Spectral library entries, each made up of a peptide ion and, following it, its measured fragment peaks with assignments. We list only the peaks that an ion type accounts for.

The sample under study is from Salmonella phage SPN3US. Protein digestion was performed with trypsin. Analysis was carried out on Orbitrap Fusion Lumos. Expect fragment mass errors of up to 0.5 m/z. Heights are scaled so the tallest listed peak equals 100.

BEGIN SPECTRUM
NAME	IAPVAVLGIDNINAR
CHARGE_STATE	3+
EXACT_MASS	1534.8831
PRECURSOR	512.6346
peak|mz|Relative intensity|label
1|702.33|100|y6
2|360.23|61|y3
3|587.28|59|y5
4|872.43|56|y8
5|185.20|48|b2
6|473.18|46|y4
7|157.16|41|a2 or y1-H2O
8|551.36|35|b6
9|452.32|34|b5
10|381.21|25|b4
11|175.13|23|y1
12|703.26|21|y6 isotope
13|343.18|20|y3-NH3
14|985.47|20|y9
15|246.22|18|y2
END SPECTRUM
Est. probability: 0.99

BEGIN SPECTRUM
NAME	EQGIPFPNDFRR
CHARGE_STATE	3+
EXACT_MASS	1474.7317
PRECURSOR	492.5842
peak|mz|Relative intensity|label
1|524.84|100|y8++
2|402.75|38|y6++
3|609.83|20|y10++
4|297.11|16|b3-H2O
5|240.02|16|b2-H2O or y3++
6|476.27|14|y7++
7|120.13|11|imm. F
8|175.14|10|y1
9|382.20|9|y9-H2O+++ or y9-NH3+++
10|804.31|8|y6
11|478.30|7|y3
12|315.14|5|b3
13|258.17|3|b2
14|102.08|3|a1
15|581.40|3|y9++
16|428.21|2|b4
17|507.25|2|b5-H2O
18|460.29|2|y3-H2O
END SPECTRUM
Est. probability: 0.99

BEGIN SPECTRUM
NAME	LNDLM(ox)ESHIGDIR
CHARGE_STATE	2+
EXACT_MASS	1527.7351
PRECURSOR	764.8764
peak|mz|Relative intensity|label
1|288.22|100|y2
2|343.27|32|b3
3|175.17|31|y1
4|756.16|29|precursor-H2O++
5|537.34|20|y9++
6|460.27|16|y4
7|797.51|16|y7
8|926.51|16|y8
9|710.39|13|y6
10|228.22|13|b2
11|573.37|10|y5
12|110.11|9|imm. H
13|271.18|9|y2-NH3
14|1073.45|8|y9
15|708.26|8|y12++
16|651.59|7|y11++
17|699.54|7|y12-H2O++
18|158.10|7|y1-NH3
END SPECTRUM
Est. probability: 0.99

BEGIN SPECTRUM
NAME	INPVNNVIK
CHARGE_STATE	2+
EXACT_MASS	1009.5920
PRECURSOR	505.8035
peak|mz|Relative intensity|label
1|783.50|100|y7
2|392.25|65|y7++
3|635.42|46|b6-NH3
4|228.17|30|b2
5|734.44|30|b7-NH3
6|634.35|28|b6-H2O
7|587.40|22|y5
8|211.18|22|b2-NH3
9|129.14|20|y1-H2O
10|147.14|20|y1
11|686.37|15|y6
12|733.45|15|b7-H2O
13|260.18|11|y2
14|784.51|9|y7 isotope
15|359.18|9|y3
16|449.24|7|y8++
17|473.36|7|y4
18|897.51|6|y8
END SPECTRUM
Est. probability: 0.99

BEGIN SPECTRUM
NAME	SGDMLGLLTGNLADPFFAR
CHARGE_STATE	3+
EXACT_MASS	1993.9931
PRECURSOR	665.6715
peak|mz|Relative intensity|label
1|637.36|100|y5
2|120.13|32|imm. F
3|823.35|28|y7
4|752.36|24|y6
5|175.16|19|y1
6|260.18|18|b3
7|638.29|15|y5 isotope
8|246.12|14|y2
9|393.21|13|y3
10|787.36|12|b8
11|540.26|12|y4
12|229.16|12|y2-NH3
13|769.38|11|b8-H2O
14|753.32|11|y6 isotope
15|674.32|11|b7
END SPECTRUM
Est. probability: 0.99